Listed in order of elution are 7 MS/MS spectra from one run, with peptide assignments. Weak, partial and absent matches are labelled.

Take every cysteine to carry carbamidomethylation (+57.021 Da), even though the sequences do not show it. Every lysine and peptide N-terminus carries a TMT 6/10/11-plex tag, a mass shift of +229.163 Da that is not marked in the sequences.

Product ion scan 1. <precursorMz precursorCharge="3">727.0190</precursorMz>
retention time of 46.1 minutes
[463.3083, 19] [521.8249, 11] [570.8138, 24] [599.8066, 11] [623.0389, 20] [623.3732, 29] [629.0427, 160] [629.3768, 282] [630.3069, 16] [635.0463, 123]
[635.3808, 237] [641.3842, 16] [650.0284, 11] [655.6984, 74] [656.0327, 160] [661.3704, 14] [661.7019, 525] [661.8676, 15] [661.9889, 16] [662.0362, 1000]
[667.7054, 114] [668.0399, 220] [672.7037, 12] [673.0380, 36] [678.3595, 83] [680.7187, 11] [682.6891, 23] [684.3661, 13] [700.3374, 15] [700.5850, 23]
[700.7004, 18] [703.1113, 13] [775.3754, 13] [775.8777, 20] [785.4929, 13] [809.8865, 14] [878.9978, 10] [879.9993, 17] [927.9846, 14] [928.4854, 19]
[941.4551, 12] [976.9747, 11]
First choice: EKS[+79.9663]TRS[+79.9663]IES[+79.9663]SK, probability 85%
Mods: phosphorylation on S3, phosphorylation on S6 and phosphorylation on S9
Precursor mass error: +0.3 ppm
Source protein: Uncharacterized protein (PF3D7_1413700, Q8ILV8)
Position in protein: 183-193
Peak identities: 463.3083 (y2), 521.8249 (b5-98(2+)), 570.8138 (b5(2+)), 599.8066 (y8-98(2+)), 630.3069 (y3), 661.3704 (y4-98), 661.8676 (b7-98(2+)), 775.3754 (b8(2+)), 775.8777 (b8(2+) isotope), 785.4929 (b3-98), 809.8865 (b9-98(2+)), 941.4551 (y6-98)

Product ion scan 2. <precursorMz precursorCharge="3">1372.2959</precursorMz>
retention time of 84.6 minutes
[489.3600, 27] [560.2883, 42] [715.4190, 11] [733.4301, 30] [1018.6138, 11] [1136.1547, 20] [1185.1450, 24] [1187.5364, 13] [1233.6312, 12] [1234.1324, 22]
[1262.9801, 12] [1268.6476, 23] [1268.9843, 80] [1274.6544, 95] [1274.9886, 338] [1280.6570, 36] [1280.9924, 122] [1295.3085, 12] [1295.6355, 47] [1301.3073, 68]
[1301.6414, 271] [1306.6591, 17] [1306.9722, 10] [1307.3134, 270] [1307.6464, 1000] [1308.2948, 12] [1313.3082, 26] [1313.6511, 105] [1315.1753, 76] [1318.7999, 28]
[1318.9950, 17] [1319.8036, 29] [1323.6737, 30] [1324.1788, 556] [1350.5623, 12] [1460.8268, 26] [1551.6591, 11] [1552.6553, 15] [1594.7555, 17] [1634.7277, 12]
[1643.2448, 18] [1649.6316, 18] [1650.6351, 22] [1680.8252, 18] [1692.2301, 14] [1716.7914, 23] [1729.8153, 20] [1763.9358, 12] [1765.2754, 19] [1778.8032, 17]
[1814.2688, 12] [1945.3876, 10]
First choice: SQDS[+79.9663]YENHTYDKS[+79.9663]NNS[+79.9663]IDLKDEDIK, probability 60%; else SQDSYENHT[+79.9663]YDKS[+79.9663]NNS[+79.9663]IDLKDEDIK, probability 20%
Peak identities for the first candidate: 489.3600 (y2), 560.2883 (b3), 715.4190 (y4-18), 733.4301 (y4), 1233.6312 (y14(2+)), 1234.1324 (y14(2+) isotope), 1318.7999 (y7), 1319.8036 (y7 isotope), 1551.6591 (b11-98), 1552.6553 (b11-98 isotope), 1649.6316 (b11), 1650.6351 (b11 isotope)

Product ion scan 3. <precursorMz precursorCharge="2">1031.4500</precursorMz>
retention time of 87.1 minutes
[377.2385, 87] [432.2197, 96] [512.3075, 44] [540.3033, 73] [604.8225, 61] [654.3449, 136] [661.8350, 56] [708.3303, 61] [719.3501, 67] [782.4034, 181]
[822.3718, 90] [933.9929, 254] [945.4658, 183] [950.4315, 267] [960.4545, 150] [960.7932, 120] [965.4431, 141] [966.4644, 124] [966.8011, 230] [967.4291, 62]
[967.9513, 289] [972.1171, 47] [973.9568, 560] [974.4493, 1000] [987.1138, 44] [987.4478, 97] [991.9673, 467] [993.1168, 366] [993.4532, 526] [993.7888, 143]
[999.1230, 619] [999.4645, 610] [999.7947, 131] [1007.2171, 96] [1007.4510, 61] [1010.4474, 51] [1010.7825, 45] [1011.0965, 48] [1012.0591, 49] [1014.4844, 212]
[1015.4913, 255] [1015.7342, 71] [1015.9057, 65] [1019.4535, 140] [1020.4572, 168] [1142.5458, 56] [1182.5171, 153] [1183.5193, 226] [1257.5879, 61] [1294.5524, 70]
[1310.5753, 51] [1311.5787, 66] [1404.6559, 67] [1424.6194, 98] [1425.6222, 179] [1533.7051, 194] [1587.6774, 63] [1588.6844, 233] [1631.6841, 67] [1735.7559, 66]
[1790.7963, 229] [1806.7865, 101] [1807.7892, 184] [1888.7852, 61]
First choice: FYNQYS[+79.9663]GANFEQER, probability 99%
Mods: phosphorylation on S6
Precursor mass error: +1.1 ppm
Source protein: Inner membrane complex protein 1c, putative (PF3D7_1003600, Q8IK01)
Position in protein: 234-247
Peak identities: 377.2385 (b1), 432.2197 (y3), 512.3075 (a2), 540.3033 (b2), 654.3449 (b3), 708.3303 (y5), 782.4034 (b4), 822.3718 (y6), 945.4658 (b5), 950.4315 (y8), 1014.4844 (b6-98), 1015.4913 (b6-98 isotope), 1019.4535 (y9-98), 1020.4572 (y9-98 isotope), 1142.5458 (b8-98), 1182.5171 (y10-98), 1310.5753 (y11-98), 1311.5787 (y11-98 isotope), 1424.6194 (y12-98), 1587.6774 (y13-98)

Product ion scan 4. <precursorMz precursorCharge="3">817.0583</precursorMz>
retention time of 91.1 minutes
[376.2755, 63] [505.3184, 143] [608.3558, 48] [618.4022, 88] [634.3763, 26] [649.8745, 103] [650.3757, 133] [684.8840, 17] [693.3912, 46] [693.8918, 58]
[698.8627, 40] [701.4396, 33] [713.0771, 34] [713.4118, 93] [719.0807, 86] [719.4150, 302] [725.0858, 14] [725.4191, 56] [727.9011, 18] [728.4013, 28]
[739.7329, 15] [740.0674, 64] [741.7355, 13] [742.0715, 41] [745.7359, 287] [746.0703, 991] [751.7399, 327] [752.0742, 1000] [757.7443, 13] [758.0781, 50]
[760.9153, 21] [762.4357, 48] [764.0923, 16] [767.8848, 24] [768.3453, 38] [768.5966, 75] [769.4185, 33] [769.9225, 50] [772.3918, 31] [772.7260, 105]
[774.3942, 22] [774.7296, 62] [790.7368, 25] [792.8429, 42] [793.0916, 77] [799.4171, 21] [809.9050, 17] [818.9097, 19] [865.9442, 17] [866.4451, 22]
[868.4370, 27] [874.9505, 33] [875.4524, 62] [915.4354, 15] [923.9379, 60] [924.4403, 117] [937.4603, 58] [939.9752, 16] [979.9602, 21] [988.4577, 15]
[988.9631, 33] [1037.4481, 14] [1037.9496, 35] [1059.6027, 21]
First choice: YLQQPTVRT[+79.9663]SS[+79.9663]T[+79.9663]IEK, probability 75%; else YLQQPTVRTS[+79.9663]S[+79.9663]T[+79.9663]IEK, probability 10%
Peak identities for the first candidate: 376.2755 (y1), 505.3184 (y2), 608.3558 (b8(2+)), 618.4022 (y3), 634.3763 (b3), 649.8745 (b9-98(2+)), 650.3757 (b9-98(2+) isotope), 693.3912 (b10-98(2+)), 693.8918 (b10-98(2+) isotope), 698.8627 (b9(2+)), 701.4396 (y4-98), 762.4357 (b4), 799.4171 (y4), 868.4370 (y5-98), 923.9379 (b13-98(2+)), 924.4403 (b13-98(2+) isotope), 988.4577 (b14-98(2+)), 988.9631 (b14-98(2+) isotope), 1037.4481 (b14(2+)), 1059.6027 (b7)

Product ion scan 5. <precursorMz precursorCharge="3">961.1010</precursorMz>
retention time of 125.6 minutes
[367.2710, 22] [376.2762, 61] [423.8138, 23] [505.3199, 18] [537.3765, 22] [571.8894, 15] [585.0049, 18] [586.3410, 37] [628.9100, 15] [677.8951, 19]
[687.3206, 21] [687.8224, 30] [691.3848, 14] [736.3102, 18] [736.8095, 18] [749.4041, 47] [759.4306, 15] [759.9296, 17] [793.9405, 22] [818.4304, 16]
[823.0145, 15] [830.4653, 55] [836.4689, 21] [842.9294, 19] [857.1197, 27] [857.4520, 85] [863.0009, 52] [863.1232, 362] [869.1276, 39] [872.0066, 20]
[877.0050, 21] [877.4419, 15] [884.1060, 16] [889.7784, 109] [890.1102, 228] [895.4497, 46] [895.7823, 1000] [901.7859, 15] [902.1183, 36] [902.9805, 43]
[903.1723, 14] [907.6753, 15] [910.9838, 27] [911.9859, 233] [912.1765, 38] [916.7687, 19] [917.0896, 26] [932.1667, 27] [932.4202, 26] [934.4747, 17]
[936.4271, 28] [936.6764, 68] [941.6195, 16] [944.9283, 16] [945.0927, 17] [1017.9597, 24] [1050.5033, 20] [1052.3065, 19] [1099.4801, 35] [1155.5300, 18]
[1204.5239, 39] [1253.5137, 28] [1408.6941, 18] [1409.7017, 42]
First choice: NIEYS[+79.9663]NS[+79.9663]S[+79.9663]YNS[+79.9663]NIIKK, probability 85%
Mods: phosphorylation on S5, phosphorylation on S7, phosphorylation on S8 and phosphorylation on S11
Precursor mass error: +1.8 ppm
Source protein: Uncharacterized protein (PF3D7_1440000, Q8IL70)
Position in protein: 1611-1626
Peak identities: 367.2710 (y2(2+)), 376.2762 (y1), 423.8138 (y3(2+)), 537.3765 (y5(2+)), 571.8894 (y6-98(2+)), 586.3410 (b3), 628.9100 (y7-98(2+)), 677.8951 (y7(2+)), 749.4041 (b4), 759.4306 (y8(2+)), 759.9296 (y8(2+) isotope), 793.9405 (y9-98(2+)), 818.4304 (b5-98), 842.9294 (y9(2+)), 877.4419 (y10-98(2+)), 1017.9597 (y12-98(2+)), 1204.5239 (b15-98(2+)), 1253.5137 (b15(2+))

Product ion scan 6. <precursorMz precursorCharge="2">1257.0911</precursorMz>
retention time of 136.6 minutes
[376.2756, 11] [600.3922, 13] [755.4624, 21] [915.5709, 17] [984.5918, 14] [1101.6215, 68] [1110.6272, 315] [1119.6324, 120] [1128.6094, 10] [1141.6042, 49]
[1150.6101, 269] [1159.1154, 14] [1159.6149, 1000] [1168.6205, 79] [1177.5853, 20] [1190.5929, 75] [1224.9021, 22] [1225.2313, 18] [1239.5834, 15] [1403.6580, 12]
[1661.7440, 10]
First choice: SGILTTLS[+79.9663]S[+79.9663]LS[+79.9663]NDEHIK, probability 80%
Peak identities: 376.2756 (y1), 600.3922 (b4), 755.4624 (y4), 915.5709 (b7), 984.5918 (b8-98)

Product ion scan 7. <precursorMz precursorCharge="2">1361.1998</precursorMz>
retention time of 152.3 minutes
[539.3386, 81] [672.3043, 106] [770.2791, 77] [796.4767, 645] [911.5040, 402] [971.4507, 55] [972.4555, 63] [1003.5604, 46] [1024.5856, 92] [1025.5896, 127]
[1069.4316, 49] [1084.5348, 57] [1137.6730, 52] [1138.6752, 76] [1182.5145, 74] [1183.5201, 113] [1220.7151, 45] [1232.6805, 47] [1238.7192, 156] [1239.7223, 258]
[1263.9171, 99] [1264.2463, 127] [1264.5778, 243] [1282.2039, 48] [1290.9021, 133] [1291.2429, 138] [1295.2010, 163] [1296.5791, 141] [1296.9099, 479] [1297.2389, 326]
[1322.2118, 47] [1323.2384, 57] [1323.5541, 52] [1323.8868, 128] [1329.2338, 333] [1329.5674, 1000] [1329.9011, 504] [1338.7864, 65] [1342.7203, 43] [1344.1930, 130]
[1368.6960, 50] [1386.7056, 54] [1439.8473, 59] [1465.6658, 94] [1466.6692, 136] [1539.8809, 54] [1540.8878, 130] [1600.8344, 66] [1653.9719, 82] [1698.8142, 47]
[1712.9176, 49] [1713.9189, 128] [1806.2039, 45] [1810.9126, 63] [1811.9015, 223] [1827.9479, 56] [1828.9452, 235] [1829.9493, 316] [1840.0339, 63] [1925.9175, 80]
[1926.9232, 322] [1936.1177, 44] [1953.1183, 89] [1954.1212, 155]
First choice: S[+79.9663]EEDLGEITTVTLLN[+0.9840]GSIYK, probability 75%
Peak identities: 539.3386 (y2), 672.3043 (b4-98), 770.2791 (b4), 796.4767 (y5), 911.5040 (y6), 971.4507 (b7-98), 972.4555 (b7-98 isotope), 1024.5856 (y7), 1069.4316 (b7), 1084.5348 (b8-98), 1137.6730 (y8), 1182.5145 (b8), 1220.7151 (y9-18), 1238.7192 (y9), 1465.6658 (b11-18), 1466.6692 (b11-18 isotope), 1539.8809 (y12), 1712.9176 (b14-98), 1827.9479 (b15-98), 1925.9175 (b15)

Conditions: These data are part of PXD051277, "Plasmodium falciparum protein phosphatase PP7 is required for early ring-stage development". Source species: Plasmodium falciparum 3D7. The sample: strain: 3D7 DiCre PP7-HA:loxP; material: schizonts (saponin-lysed parasite pellet); medium: RPMI 1640 with Albumax II in human erythrocytes; extract: SMOAC phosphopeptide enrichment, basic reversed-phase fractionation; tmt channels: vehicle (DMSO) vs rapamycin-induced PP7 disruption, 5 each; fraction: fraction 4. Proteins were digested with trypsin. Mass spectrometer Orbitrap Eclipse, fragmentation CID.